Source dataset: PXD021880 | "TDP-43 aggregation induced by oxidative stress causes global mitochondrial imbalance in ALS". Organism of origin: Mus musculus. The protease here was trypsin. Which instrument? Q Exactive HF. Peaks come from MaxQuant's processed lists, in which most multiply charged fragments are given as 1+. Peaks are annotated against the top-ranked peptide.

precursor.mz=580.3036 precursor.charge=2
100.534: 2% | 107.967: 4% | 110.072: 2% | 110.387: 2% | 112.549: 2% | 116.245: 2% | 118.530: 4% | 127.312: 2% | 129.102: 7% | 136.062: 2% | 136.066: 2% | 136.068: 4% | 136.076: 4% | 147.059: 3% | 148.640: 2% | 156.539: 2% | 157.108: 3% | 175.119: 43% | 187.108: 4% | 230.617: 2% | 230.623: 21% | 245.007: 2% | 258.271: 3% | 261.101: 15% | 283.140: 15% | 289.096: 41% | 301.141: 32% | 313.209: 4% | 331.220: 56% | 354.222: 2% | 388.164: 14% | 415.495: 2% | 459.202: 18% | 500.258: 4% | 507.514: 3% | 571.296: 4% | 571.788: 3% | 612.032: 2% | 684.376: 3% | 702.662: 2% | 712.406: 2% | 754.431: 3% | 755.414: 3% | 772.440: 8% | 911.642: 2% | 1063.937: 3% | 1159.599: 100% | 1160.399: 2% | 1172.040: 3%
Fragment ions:
175.119  y1 +R
331.220  y2 +R
772.440  y7
289.096  b2 +NC(+71.04)
388.164  b3 +V
459.202  b4 +A
157.108  y1-18
313.209  y2-18
500.258  y4-17
684.376  y6-17
754.431  y7-18
755.414  y7-17
261.101  a2
571.296  precursor-18^2
571.788  precursor-17^2
1159.599  precursor
Sequences that fit:
#1 NC(+71.04)VAIAADRR, probability 75%
#2 none of these, probability 25%
Measured neutral mass: 1158.593 Da